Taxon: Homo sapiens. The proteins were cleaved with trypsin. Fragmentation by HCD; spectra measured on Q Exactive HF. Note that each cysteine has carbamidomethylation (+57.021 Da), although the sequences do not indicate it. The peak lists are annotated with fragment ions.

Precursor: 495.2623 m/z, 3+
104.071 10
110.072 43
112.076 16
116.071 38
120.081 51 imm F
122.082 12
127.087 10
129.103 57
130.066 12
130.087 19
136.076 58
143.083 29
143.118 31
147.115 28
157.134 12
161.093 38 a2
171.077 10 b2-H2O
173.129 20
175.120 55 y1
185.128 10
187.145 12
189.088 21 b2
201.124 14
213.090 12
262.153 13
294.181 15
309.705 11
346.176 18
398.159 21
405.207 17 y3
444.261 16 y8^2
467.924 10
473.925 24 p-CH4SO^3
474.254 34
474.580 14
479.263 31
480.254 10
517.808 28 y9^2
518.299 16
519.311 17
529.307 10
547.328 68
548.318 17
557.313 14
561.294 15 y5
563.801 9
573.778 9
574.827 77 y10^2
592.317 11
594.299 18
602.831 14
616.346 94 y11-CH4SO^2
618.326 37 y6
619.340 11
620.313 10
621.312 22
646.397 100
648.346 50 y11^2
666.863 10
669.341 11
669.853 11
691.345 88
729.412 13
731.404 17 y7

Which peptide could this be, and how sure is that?
#1 STM[Oxidation]NFK[Dimethyl]IGGVTER - 0.85

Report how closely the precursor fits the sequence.
Theoretical m/z 495.2573; mass error +10.1 ppm.

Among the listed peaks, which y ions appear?
y1, y3, y5, y6, y7, y8, y9, y10 and y11.

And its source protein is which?
Fumarate hydratase, mitochondrial (FH, P07954), residues 75 to 87.

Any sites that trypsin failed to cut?
Missed cleavages: none.